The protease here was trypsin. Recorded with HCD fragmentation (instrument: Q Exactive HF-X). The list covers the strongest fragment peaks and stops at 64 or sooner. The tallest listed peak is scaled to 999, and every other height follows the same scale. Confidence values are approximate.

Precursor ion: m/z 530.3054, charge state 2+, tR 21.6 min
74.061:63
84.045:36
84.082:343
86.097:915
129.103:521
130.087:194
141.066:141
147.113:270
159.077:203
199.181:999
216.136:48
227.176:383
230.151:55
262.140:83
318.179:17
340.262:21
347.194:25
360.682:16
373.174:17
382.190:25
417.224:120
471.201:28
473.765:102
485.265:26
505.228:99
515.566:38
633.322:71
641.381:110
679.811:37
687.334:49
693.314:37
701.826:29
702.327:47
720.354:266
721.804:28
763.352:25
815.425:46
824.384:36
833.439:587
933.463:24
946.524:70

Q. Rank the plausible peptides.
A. {"IILSKNEDK": 0.99}

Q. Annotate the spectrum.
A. 84.05 imm. E-H2O, 84.08 imm. K-NH3, 86.10 imm. L/I, 129.10 y1-H2O, 130.09 y1-NH3, 147.11 y1, 199.18 a2, 216.14 internal SK, 227.18 b2, 262.14 y2, 340.26 b3, 360.68 y6²⁺, 373.17 y3-H2O, 417.22 y7²⁺, 473.77 y8²⁺, 505.23 y4, 633.32 y5, 720.35 y6, 815.43 y7-H2O, 833.44 y7, 946.52 y8

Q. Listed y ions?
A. y1, y2, y4, y5, y6, y7 and y8.

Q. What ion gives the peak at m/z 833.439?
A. The peak at m/z 833.439 is y7: the last 7 residues (LSKNEDK), charge 1+.

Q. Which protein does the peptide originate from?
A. DNA/RNA-binding protein ALBA2 (ALBA2, Q8IDN4), residues 136 to 144.

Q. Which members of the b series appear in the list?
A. b2 and b3.